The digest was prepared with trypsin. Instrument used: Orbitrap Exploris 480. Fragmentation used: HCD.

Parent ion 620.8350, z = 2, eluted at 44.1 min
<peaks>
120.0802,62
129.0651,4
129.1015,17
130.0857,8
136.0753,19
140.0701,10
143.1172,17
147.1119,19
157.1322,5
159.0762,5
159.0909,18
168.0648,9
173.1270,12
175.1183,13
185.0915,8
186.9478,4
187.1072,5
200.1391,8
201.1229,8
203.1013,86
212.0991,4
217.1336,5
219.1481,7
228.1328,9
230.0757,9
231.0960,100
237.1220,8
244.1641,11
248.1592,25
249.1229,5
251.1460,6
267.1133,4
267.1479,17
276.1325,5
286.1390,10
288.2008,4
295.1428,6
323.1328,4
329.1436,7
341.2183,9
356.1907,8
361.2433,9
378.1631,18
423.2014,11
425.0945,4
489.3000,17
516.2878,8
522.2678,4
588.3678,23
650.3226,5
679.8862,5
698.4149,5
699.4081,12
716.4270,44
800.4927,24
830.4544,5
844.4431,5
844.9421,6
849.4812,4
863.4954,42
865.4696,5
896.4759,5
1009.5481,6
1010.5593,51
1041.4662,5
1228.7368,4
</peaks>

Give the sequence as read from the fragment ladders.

A precursor at m/z 620.8350 with charge 2+ means a neutral mass of 1239.655 Da.

Series: y; read from: C-terminus; start: water plus a proton (19.018):
y1 147.1119: +128.0941 = K
y2 248.1592: +101.0473 = T
y3 361.2433: +113.0841 = L/I
y4 489.3000: +128.0567 = Q
y5 588.3678: +99.0678 = V
y6 716.4270: +128.0592 = Q
y7 863.4954: +147.0684 = F
y8 1010.5593: +147.0639 = F
Going from the last y ion to the whole peptide (MH+): 230.10 = possibly E + T, or M + V

Reading from the N-terminal end, the b series starts at a proton (1.007):
b2 231.0960: +230.0887 = possibly E + T
b3 378.1631: +147.0671 = F

These singly charged ions give only part of the sequence: [230.0887]FFQVQLTK. L is written for L/I.

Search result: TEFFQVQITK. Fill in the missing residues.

230.0887: TE, 230.090 by calculation
The whole peptide comes to 1239.650 Da, against 1239.655 measured.

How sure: near certain
Assigned peaks:
120.08 → Imm-F
129.10 → y1-H2O
130.09 → y1-NH3
147.11 → y1
200.14 → internal QV-CO
203.10 → a2
228.13 → internal QV
231.10 → b2
248.16 → y2
267.15 → internal FF-CO
276.13 → internal FQ
295.14 → internal FF
341.22 → internal VQI
356.19 → internal QVQ
361.24 → y3
378.16 → b3
423.20 → internal FFQ
489.30 → y4
522.27 → internal FFQV
588.37 → y5
698.41 → y6-H2O
716.43 → y6
863.50 → y7
1010.56 → y8